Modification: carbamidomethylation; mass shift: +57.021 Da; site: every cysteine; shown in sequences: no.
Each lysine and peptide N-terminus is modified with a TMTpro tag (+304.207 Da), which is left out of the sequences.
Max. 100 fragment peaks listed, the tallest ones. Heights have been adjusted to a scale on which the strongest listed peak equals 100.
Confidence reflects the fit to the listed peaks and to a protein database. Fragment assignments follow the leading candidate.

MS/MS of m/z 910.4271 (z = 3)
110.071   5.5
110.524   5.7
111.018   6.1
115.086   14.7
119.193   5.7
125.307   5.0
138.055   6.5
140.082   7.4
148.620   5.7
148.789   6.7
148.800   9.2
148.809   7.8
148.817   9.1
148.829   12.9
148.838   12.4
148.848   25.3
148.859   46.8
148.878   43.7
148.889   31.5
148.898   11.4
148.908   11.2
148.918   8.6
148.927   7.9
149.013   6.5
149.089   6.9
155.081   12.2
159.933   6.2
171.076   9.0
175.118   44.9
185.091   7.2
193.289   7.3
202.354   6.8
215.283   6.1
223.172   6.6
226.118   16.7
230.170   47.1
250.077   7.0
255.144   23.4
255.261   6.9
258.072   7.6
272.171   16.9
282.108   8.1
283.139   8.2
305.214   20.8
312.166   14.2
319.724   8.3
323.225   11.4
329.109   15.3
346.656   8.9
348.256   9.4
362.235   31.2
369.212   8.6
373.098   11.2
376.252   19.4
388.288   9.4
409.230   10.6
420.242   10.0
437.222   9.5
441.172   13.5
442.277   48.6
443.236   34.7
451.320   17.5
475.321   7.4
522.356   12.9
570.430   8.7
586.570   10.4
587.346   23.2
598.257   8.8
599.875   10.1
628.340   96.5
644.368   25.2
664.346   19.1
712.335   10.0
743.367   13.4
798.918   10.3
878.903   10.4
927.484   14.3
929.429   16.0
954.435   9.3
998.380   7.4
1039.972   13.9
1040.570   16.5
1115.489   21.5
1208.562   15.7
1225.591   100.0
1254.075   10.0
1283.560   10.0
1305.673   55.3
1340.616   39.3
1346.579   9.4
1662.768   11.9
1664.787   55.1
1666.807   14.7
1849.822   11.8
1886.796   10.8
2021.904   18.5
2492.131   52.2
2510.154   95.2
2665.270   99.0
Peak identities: 175.118 = y1 +R; 272.171 = y2 +P; 442.277 = y4 +IG; 628.340 = y6 +GE; 743.367 = y7 +D; 929.429 = y9 +GE; 362.235 = b1 +G; 587.346 = b3 +PQ; 644.368 = b4 +G; 927.484 = b7 +P[Oxidation]P[Oxidation]G; 1040.570 = b8 +L; 255.144 = y2-NH3; 312.166 = y3-NH3; 1225.591 = y12-CH4SO; 1340.616 = y13-CH4SO; 2021.904 = y20-CH4SO; 283.139 = int. PQG; 305.214 = tag ion
Match: GPQGP[Oxidation]P[Oxidation]GLP[Oxidation]GDDGM[Oxidation]RGEDGEIGPR - tentative
Observed mass: 2728.259 Da

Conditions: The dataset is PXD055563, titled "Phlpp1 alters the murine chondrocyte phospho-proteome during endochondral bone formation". The sample was obtained from Mus musculus. Recorded for this sample: material: chondrocytes; extract: total protein (unenriched); fraction: 09. Peptides were produced with trypsin as the protease. The instrument in this experiment was Orbitrap Fusion Lumos.